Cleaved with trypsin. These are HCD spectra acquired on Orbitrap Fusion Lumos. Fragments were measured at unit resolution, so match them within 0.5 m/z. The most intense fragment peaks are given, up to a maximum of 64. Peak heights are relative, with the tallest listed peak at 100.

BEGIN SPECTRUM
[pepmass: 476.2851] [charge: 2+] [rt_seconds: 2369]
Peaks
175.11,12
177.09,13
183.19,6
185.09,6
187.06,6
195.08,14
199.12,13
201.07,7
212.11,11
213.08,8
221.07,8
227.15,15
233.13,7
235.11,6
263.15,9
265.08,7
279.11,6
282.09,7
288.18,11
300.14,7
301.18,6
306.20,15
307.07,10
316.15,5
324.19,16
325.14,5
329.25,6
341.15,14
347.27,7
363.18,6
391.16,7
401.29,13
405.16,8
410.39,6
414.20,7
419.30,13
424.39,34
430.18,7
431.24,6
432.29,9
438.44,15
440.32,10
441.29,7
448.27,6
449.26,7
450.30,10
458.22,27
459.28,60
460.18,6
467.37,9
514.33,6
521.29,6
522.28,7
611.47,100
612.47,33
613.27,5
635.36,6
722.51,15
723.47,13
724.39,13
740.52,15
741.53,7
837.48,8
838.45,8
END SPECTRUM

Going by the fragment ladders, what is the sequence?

The precursor has m/z 476.2851 and charge 2+, which gives a neutral mass of 950.556 Da.

y ladder (C-terminus first), start = water + proton (19.018):
y1 175.11: +156.09 = R
y2 288.18: +113.07 = L/I
y3 401.29: +113.11 = L/I
y4 514.33: +113.04 = L/I
y5 611.47: +97.14 = P
y6 740.52: +129.05 = E
y7 837.48: +96.96 = P
Interval from the last y ion to the full peptide (MH+): 114.08 = N

Start at 1.007 (a proton) and follow the b series from the N-terminus:
b2 212.11: +211.10 = perhaps N + P (order unknown)
b3 341.15: +129.04 = E

Match = NPEPILLR, mass (calc.) = 950.555 Da. Telling L from I takes more than these masses.

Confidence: 99%
Fragment matches:
mz,ion
175.11,y1
288.18,y2
401.29,y3
514.33,y4
611.47,y5
306.20,y5^2
740.52,y6
837.48,y7
419.30,y7^2
212.11,b2
341.15,b3
195.08,b2-NH3
324.19,b3-NH3
467.37,p-H2O^2
612.47,y5+i
741.53,y6+i